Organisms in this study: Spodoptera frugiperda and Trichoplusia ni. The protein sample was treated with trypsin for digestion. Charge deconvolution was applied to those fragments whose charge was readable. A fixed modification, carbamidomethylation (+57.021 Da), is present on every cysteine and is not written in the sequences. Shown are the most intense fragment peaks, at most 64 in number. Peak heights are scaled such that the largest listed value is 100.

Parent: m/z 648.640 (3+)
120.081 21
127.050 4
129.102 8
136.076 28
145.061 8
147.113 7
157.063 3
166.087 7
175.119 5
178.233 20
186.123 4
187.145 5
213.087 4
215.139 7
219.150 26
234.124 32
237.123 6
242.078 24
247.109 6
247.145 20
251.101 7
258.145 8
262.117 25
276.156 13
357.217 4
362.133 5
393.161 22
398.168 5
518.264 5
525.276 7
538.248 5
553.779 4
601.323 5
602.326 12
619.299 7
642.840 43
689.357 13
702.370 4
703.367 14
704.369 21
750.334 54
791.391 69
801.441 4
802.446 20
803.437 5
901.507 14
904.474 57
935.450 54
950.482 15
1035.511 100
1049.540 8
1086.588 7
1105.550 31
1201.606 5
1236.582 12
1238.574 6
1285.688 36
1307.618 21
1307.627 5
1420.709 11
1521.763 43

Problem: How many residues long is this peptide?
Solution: Number of residues: 18.

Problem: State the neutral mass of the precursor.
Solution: Multiplying (m/z − 1.00728) by 3 gives a neutral mass of 1942.898 Da.

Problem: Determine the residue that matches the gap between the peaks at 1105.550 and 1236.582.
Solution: Observed 131.032, residue mass 131.040, matched to methionine (M).

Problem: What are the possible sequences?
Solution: GSDYTLAMAVGKPDFN(+0.98)EK
Conf.: high
Also possible: none in contention

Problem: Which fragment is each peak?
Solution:
| m/z | ion |
|---|---|
| 120.081 | imm F |
| 127.050 | b2-H2O |
| 129.102 | y1-H2O |
| 136.076 | imm Y |
| 145.061 | b2 |
| 147.113 | y1 |
| 242.078 | b3-H2O |
| 258.145 | y2-H2O |
| 276.156 | y2 |
| 538.248 | y4 |
| 750.334 | y6 |
| 935.450 | y8 |
| 1105.550 | y10 |
| 1236.582 | y11 |
| 1307.627 | y12 |
| 1420.709 | y13 |
| 1521.763 | y14 |

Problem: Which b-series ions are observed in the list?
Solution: b2.

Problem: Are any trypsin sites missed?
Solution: Missed sites: 0.

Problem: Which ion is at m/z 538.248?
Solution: m/z 538.248 is assigned as y4, that is, the last 4 residues (FNEK), charge 1+.